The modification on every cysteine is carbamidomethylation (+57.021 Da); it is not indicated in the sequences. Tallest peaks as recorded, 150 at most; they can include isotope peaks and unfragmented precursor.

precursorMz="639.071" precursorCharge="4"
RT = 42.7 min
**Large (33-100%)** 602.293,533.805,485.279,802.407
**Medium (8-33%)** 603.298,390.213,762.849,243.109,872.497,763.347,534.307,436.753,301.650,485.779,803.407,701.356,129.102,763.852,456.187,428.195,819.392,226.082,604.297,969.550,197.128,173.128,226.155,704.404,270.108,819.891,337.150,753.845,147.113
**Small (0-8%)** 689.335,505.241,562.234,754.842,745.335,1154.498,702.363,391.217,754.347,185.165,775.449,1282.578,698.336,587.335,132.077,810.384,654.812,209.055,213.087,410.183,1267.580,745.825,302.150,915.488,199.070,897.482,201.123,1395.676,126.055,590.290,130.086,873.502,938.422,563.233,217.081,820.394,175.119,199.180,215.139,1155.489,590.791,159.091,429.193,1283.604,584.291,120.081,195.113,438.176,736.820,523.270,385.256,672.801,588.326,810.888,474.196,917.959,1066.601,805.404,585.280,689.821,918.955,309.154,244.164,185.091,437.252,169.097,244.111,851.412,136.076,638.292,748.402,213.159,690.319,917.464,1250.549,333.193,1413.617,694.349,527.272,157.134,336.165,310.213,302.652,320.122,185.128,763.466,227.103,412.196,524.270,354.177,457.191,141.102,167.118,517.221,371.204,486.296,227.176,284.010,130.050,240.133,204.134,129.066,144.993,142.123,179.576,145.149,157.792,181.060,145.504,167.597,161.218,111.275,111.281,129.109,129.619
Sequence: NQKPKPENQDESELLTVPDGWK as its M+1 isotope
Reliability: 0.90
Modifications: none; Molecular formula: C111H174N30O39; Theoretical neutral mass: 2551.2554 Da; Share of listed intensity explained: 54%; Bonds covered: 13 of 21; From protein: KRR1 small subunit processome component homolog (KRR1, Q13601); Protein's organism: Homo sapiens; Order not fixed by the main ion series: N1-Q2, P4-D10, S12-E13
Peak labels:
602.293 y5
802.407 y7
603.298 y5 isotope
390.213 y3
762.849 b13++
243.109 b2
763.347 b13++ isotope
301.650 y5++
803.407 y7 isotope
701.356 y6
129.102 y1-H2O
763.852 b13++ 2nd isotope
456.187 internal PDGW
819.392 b14++
226.082 b2-NH3
604.297 y5 2nd isotope
197.128 internal VP
173.128 internal TV-CO
226.155 internal KP
270.108 internal PDG
819.891 b14++ isotope
753.845 b13-H2O++
147.113 y1
505.241 y4
754.842 b13-H2O++ 2nd isotope
702.363 y6 isotope
391.217 y3 isotope
754.347 b13-H2O++ isotope
810.384 b14-H2O++
654.812 b11++
213.087 internal PD
302.150 y5++ isotope
915.488 y8
199.070 internal ES-H2O
897.482 y8-H2O
201.123 internal TV
590.290 b10++
130.086 y1-NH3
217.081 internal ES
820.394 b14++ 2nd isotope
199.180 internal LL-CO
215.139 internal LT
590.791 b10++ isotope
159.091 Imm-W
584.291 b15+++
810.888 b14-H2O++ isotope
689.821 b12-NH3++
185.091 internal PD-CO
244.111 b2 isotope
690.319 b12-NH3++ isotope
333.193 y2
694.349 internal PKPENQ
302.652 y5++ 2nd isotope
227.103 internal PE
354.177 b3-NH3
457.191 internal PDGW isotope
371.204 b3
227.176 internal LL

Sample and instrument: Organism of origin: Homo sapiens. The proteins were cleaved with trypsin. Tandem mass spectra were obtained by HCD.